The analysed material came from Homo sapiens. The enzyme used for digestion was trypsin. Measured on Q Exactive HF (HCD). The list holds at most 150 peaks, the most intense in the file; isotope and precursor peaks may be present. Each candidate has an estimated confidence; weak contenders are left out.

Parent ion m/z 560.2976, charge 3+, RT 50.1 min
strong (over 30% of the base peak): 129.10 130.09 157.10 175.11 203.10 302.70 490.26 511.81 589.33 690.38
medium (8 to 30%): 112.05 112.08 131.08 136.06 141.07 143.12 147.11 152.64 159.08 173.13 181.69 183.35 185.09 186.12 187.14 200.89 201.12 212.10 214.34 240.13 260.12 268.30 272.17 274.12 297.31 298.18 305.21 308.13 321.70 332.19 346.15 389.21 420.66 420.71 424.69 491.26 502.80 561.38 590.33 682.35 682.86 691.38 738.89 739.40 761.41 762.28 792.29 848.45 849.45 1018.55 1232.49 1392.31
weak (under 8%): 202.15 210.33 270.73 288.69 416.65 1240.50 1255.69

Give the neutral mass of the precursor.
1677.871 Da, the result of (m/z minus 1.00728) times 3.

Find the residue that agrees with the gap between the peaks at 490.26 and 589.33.
A gap of 99.07 fits valine (V), residue mass 99.07.

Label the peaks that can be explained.
147.11,y1 +K
332.19,y3 +GQ
389.21,y4 +G
490.26,y5 +T
589.33,y6 +V
690.38,y7 +T
761.41,y8 +A
848.45,y9 +S
1018.55,y11 +GL
682.35,y14++ +C[Carbamidomethyl]GK
738.89,y15++ +I
203.10,b2 +TT
129.10,y1-H2O
130.09,y1-NH3
185.09,b2-H2O
298.18,b3-H2O
175.11,a2
131.08,int SA-CO
141.07,int SA-H2O
159.08,int SA
173.13,int LS-CO
186.12,int GK
201.12,int LS
260.12,int SAT
274.12,int IC[Carbamidomethyl]
346.15,int C[Carbamidomethyl]GK
491.26,y5 isotope
590.33,y6 isotope
682.86,y14++ isotope
691.38,y7 isotope
739.40,y15++ isotope
849.45,y9 isotope

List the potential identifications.
TTIC[Carbamidomethyl]GKGLSATVTGGQK
Assignment confidence: 99%

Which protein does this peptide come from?
Myelin proteolipid protein (PLP1, P60201), residues 106 to 122.

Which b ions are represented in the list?
b2.

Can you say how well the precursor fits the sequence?
The calculated m/z is 560.2979, so the error is -0.6 ppm.